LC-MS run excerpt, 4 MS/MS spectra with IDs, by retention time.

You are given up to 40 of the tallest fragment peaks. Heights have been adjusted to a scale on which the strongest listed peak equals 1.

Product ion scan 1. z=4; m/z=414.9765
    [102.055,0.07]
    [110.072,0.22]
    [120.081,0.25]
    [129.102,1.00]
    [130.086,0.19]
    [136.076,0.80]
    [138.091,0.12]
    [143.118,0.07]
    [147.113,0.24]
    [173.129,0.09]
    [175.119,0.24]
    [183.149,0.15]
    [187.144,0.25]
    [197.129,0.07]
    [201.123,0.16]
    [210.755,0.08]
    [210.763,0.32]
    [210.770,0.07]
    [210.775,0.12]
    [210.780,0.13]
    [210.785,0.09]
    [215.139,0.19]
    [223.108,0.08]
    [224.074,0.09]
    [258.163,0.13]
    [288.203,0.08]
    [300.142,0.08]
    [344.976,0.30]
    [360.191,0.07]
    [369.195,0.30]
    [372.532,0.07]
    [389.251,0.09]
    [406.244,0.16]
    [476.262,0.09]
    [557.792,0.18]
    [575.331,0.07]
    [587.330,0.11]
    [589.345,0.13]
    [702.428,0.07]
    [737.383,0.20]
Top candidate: IKDVSYTLPSKYDK
Estimated confidence: fairly high
Alternatives: none found
Share of listed intensity explained: 42%
Identified fragments:
    [102.055,0.07] "?"
    [110.072,0.22] "?"
    [120.081,0.25] "?"
    [129.102,1.00] "y1-H2O"
    [130.086,0.19] "y1-NH3"
    [136.076,0.80] "imm Y"
    [138.091,0.12] "?"
    [143.118,0.07] "?"
    [147.113,0.24] "y1"
    [173.129,0.09] "?"
    [175.119,0.24] "?"
    [183.149,0.15] "?"
    [187.144,0.25] "?"
    [197.129,0.07] "?"
    [201.123,0.16] "?"
    [210.755,0.08] "?"
    [210.763,0.32] "?"
    [210.770,0.07] "?"
    [210.775,0.12] "?"
    [210.780,0.13] "?"
    [210.785,0.09] "?"
    [215.139,0.19] "?"
    [223.108,0.08] "?"
    [224.074,0.09] "?"
    [258.163,0.13] "?"
    [288.203,0.08] "?"
    [300.142,0.08] "?"
    [344.976,0.30] "?"
    [360.191,0.07] "y6-H2O++"
    [369.195,0.30] "y6++"
    [372.532,0.07] "?"
    [389.251,0.09] "?"
    [406.244,0.16] "?"
    [476.262,0.09] "y8++"
    [557.792,0.18] "y9++"
    [575.331,0.07] "?"
    [587.330,0.11] "?"
    [589.345,0.13] "?"
    [702.428,0.07] "?"
    [737.383,0.20] "y6"

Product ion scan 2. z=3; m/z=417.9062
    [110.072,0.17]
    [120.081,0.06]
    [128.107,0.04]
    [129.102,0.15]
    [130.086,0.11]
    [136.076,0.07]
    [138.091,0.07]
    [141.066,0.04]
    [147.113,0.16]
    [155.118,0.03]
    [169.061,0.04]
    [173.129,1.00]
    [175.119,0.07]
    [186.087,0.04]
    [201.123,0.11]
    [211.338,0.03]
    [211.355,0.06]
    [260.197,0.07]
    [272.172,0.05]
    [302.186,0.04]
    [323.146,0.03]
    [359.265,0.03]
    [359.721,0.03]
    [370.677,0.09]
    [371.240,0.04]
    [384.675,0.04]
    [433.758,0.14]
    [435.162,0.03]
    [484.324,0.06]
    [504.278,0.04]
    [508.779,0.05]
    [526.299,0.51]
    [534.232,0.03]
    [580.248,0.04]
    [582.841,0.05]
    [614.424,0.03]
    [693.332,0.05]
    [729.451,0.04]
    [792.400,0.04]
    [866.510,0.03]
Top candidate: SLGQHDAAIVLK
Estimated confidence: high
Alternatives: none found
Share of listed intensity explained: 71%
Identified fragments:
    [110.072,0.17] "imm H"
    [120.081,0.06] "?"
    [128.107,0.04] "?"
    [129.102,0.15] "y1-H2O"
    [130.086,0.11] "y1-NH3"
    [136.076,0.07] "?"
    [138.091,0.07] "?"
    [141.066,0.04] "?"
    [147.113,0.16] "y1"
    [155.118,0.03] "?"
    [169.061,0.04] "?"
    [173.129,1.00] "a2"
    [175.119,0.07] "?"
    [186.087,0.04] "internal GQ"
    [201.123,0.11] "b2"
    [211.338,0.03] "?"
    [211.355,0.06] "?"
    [260.197,0.07] "y2"
    [272.172,0.05] "?"
    [302.186,0.04] "?"
    [323.146,0.03] "internal GQH"
    [359.265,0.03] "y3"
    [359.721,0.03] "?"
    [370.677,0.09] "?"
    [371.240,0.04] "?"
    [384.675,0.04] "?"
    [433.758,0.14] "y8++"
    [435.162,0.03] "?"
    [484.324,0.06] "?"
    [504.278,0.04] "?"
    [508.779,0.05] "?"
    [526.299,0.51] "y10++"
    [534.232,0.03] "?"
    [580.248,0.04] "?"
    [582.841,0.05] "y11++"
    [614.424,0.03] "y6"
    [693.332,0.05] "?"
    [729.451,0.04] "y7"
    [792.400,0.04] "?"
    [866.510,0.03] "y8"

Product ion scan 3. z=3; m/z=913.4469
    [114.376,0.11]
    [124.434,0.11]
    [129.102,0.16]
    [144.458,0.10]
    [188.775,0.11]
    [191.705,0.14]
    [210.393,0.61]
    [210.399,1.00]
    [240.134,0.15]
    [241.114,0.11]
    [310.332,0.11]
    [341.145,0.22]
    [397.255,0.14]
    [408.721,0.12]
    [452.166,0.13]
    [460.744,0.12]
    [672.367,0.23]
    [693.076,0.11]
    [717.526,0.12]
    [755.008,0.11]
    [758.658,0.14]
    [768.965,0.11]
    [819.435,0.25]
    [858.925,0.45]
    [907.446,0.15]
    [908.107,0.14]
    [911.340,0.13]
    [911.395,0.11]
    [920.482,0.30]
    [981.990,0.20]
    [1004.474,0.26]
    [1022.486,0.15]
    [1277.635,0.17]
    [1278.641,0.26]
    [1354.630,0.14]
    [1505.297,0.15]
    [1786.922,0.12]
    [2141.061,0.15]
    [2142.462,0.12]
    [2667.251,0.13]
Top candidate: EKYDELMLPENVDELTFSSTHLK
Estimated confidence: fairly high
Alternatives: none found
Share of listed intensity explained: 39%
Identified fragments:
    [114.376,0.11] "?"
    [124.434,0.11] "?"
    [129.102,0.16] "y1-H2O"
    [144.458,0.10] "?"
    [188.775,0.11] "?"
    [191.705,0.14] "?"
    [210.393,0.61] "?"
    [210.399,1.00] "?"
    [240.134,0.15] "b2-H2O"
    [241.114,0.11] "?"
    [310.332,0.11] "?"
    [341.145,0.22] "internal PEN"
    [397.255,0.14] "y3"
    [408.721,0.12] "?"
    [452.166,0.13] "?"
    [460.744,0.12] "y8++"
    [672.367,0.23] "y6"
    [693.076,0.11] "?"
    [717.526,0.12] "?"
    [755.008,0.11] "?"
    [758.658,0.14] "?"
    [768.965,0.11] "?"
    [819.435,0.25] "y7"
    [858.925,0.45] "y15++"
    [907.446,0.15] "parent-H2O+++"
    [908.107,0.14] "?"
    [911.340,0.13] "?"
    [911.395,0.11] "?"
    [920.482,0.30] "y8"
    [981.990,0.20] "?"
    [1004.474,0.26] "b8-H2O"
    [1022.486,0.15] "b8"
    [1277.635,0.17] "y11"
    [1278.641,0.26] "y11 M+1"
    [1354.630,0.14] "?"
    [1505.297,0.15] "?"
    [1786.922,0.12] "?"
    [2141.061,0.15] "?"
    [2142.462,0.12] "?"
    [2667.251,0.13] "?"

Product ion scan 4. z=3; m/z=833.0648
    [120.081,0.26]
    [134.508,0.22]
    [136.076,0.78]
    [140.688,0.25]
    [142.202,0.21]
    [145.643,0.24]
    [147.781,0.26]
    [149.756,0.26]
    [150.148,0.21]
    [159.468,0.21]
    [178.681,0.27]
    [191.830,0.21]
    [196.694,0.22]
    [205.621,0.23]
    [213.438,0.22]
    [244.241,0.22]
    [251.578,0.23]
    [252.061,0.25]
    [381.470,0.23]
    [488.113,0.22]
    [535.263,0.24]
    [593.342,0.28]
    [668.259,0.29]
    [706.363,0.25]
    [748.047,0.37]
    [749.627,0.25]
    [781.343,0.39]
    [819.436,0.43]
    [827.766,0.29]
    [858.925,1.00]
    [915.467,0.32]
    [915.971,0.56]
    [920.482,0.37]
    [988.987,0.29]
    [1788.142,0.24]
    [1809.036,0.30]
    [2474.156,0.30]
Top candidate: YDELM(ox)LPENVDELTFSSTHLK
Estimated confidence: fairly high
Alternatives: none found
Share of listed intensity explained: 41%
Identified fragments:
    [120.081,0.26] "imm F"
    [134.508,0.22] "?"
    [136.076,0.78] "imm Y"
    [140.688,0.25] "?"
    [142.202,0.21] "?"
    [145.643,0.24] "?"
    [147.781,0.26] "?"
    [149.756,0.26] "?"
    [150.148,0.21] "?"
    [159.468,0.21] "?"
    [178.681,0.27] "?"
    [191.830,0.21] "?"
    [196.694,0.22] "?"
    [205.621,0.23] "?"
    [213.438,0.22] "?"
    [244.241,0.22] "?"
    [251.578,0.23] "?"
    [252.061,0.25] "?"
    [381.470,0.23] "?"
    [488.113,0.22] "?"
    [535.263,0.24] "?"
    [593.342,0.28] "?"
    [668.259,0.29] "b5"
    [706.363,0.25] "?"
    [748.047,0.37] "?"
    [749.627,0.25] "?"
    [781.343,0.39] "b6"
    [819.436,0.43] "y7"
    [827.766,0.29] "?"
    [858.925,1.00] "y15++"
    [915.467,0.32] "y16++"
    [915.971,0.56] "y16++ M+1"
    [920.482,0.37] "y8"
    [988.987,0.29] "y17++"
    [1788.142,0.24] "?"
    [1809.036,0.30] "?"
    [2474.156,0.30] "?"

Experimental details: Sample origin: Bacillus subtilis subsp. subtilis str. 168. Protease: trypsin. MS/MS acquired on Q Exactive HF.